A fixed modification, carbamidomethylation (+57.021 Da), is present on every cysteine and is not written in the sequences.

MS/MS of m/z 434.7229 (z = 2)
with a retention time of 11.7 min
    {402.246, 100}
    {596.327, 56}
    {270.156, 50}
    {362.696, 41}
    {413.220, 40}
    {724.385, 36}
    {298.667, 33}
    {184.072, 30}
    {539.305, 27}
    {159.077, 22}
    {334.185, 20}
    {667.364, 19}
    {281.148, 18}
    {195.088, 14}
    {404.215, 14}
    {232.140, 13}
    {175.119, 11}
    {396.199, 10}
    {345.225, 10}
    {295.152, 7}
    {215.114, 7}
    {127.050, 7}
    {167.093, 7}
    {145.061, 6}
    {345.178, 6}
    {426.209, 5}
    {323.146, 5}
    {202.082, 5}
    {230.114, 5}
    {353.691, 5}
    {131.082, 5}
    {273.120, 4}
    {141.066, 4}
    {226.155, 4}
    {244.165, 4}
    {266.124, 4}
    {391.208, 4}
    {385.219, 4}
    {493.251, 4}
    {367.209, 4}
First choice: [Carbamyl]-TGAGHGIGR [99%]
Modifications: carbamylation on the N-terminus
Chemical formula: C34H57N15O12
Monoisotopic mass: 867.4311 Da
Precursor mass error: +0.2 ppm
Explained intensity: 76%
Bonds covered: 8 of 8
Neutral mass: 867.431 Da
Order not shown by the fragments: none
What each peak is: 145.061 b1+ | 167.093 int(GH-CO) | 175.119 y1+ | 184.072 b2-H2O+ | 195.088 int(GH) | 202.082 b2+ | 215.114 y2-NH3+ | 232.140 y2+ | 266.124 int(AGH) | 270.156 y5++ | 273.120 b3+ | 298.667 y6++ | 323.146 int(GAGH) | 334.185 y7++ | 345.225 y3+ | 362.696 y8++ | 385.219 y4-NH3+ | 402.246 y4+ | 426.209 p-NH3++ | 539.305 y5+ | 596.327 y6+ | 667.364 y7+ | 724.385 y8+

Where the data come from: Sample organism: Homo sapiens. Sample conditions: clinical group: histologically normal; time: adult; material: monocytes; extract: basic reversed-phase peptide fractionation; method: basic reversed-phase fractionation, LTQ Orbitrap Elite; fraction: 10. Fragmentation technique: HCD.